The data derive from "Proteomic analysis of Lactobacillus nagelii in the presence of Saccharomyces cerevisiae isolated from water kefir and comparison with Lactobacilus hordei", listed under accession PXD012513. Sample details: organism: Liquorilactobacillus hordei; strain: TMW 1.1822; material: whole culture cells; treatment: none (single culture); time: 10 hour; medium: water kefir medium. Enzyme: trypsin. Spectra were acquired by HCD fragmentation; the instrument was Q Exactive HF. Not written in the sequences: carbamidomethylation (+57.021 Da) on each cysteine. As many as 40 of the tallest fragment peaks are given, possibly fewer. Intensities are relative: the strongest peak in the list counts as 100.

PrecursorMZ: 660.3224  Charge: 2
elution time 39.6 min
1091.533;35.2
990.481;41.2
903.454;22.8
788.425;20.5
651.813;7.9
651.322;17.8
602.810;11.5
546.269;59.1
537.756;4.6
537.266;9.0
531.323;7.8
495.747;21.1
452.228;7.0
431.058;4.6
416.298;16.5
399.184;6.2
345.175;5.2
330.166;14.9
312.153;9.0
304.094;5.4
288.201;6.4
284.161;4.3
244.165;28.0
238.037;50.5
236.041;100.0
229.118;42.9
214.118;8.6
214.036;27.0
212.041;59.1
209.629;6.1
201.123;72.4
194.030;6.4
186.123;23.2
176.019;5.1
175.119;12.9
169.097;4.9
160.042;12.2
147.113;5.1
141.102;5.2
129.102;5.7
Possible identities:
- DLTSDQEDKIR: near certain
Modified residues: none; Calculated monoisotopic mass: 1318.6365 Da; Precursor error: -4.7 ppm; Intensity explained: 55%; Bonds covered: 9 of 10; From protein: Small ribosomal subunit protein uS13 (rpsM, A0A3Q8C8L9); Location: 47-57; Organism: Liquorilactobacillus hordei; Neutral mass: 1318.630 Da
Assigned peaks:
  175.119 y1+
  201.123 a2+
  229.118 b2+
  288.201 y2+
  312.153 b3-H2O+
  330.166 b3+
  399.184 b4-H2O+
  416.298 y3+
  452.228 y7++
  495.747 y8++
  531.323 y4+
  537.266 y9-H2O++
  537.756 y9-NH3++
  546.269 y9++
  602.810 y10++
  651.322 precursor-H2O++
  651.813 precursor-NH3++
  788.425 y6+
  903.454 y7+
  990.481 y8+
  1091.533 y9+